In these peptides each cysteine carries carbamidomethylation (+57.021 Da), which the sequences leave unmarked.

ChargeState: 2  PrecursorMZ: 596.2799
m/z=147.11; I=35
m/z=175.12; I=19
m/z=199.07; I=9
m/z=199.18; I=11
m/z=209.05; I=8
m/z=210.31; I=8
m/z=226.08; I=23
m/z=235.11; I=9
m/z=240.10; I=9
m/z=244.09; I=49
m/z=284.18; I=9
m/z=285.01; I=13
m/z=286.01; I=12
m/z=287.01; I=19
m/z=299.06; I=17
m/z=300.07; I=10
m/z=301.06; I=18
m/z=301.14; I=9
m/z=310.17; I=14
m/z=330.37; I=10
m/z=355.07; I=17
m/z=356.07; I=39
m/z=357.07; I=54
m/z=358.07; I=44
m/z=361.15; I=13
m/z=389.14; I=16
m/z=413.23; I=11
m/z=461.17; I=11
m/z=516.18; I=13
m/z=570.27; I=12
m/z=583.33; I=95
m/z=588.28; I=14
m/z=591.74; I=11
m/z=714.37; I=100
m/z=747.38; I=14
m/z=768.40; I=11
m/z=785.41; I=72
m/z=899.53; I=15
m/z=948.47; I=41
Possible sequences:
1. ENYAMGLTHR (0.99)
Modifications: none
Precursor error: -4.2 ppm
Bond coverage: 6 of 9
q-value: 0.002
Measured neutral mass: 1190.545 Da
Stretches of unproven order: E1-N2, G6-L7, T8-H9
What each peak is:
175.12  y1
226.08  b2-H2O
244.09  b2
389.14  b3-H2O
413.23  y3
583.33  y5
714.37  y6
785.41  y7
948.47  y8

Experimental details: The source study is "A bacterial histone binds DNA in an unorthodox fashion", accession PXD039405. Sample details: organism: Bdellovibrio bacteriovorus; material: cells; extract: whole cell extract; method: Q Exactive, HCD, 120 min gradient. For digestion, trypsin was used. Tandem mass spectra were obtained by HCD.